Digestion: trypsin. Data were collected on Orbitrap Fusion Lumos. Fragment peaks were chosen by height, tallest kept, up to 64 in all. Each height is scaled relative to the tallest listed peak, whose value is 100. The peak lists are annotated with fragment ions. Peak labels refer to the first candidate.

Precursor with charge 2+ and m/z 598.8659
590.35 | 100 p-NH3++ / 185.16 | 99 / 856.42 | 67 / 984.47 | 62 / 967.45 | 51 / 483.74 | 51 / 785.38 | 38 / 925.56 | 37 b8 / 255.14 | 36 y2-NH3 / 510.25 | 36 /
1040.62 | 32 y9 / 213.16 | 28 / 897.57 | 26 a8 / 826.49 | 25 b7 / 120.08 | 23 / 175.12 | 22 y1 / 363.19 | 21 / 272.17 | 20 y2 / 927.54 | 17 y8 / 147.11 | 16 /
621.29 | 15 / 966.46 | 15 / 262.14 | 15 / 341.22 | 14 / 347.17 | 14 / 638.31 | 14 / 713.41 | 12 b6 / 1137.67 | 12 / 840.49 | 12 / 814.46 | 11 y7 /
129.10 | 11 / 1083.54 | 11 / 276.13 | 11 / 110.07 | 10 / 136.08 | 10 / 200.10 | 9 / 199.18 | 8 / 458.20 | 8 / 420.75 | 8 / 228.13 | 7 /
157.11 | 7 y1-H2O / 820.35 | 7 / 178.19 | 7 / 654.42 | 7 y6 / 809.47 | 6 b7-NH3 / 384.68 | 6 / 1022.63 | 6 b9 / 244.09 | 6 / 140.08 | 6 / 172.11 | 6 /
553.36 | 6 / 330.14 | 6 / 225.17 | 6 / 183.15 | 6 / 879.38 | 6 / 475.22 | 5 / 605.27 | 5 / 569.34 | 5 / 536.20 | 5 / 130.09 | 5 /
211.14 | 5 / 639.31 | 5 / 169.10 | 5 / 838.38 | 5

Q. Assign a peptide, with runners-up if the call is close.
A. RLLC(+57.02)GLLVPR - 0.99
Apparently also in the isolation window: LVQAFQFTDK (2+), giving 147.11 is y1 | 213.16 is b2 | 262.14 is y2 | 341.22 is b3 | 363.19 is y3 | 510.25 is y4 | 638.31 is y5 | 785.38 is y6 | 856.42 is y7 | 984.47 is y8 | 1083.54 is y9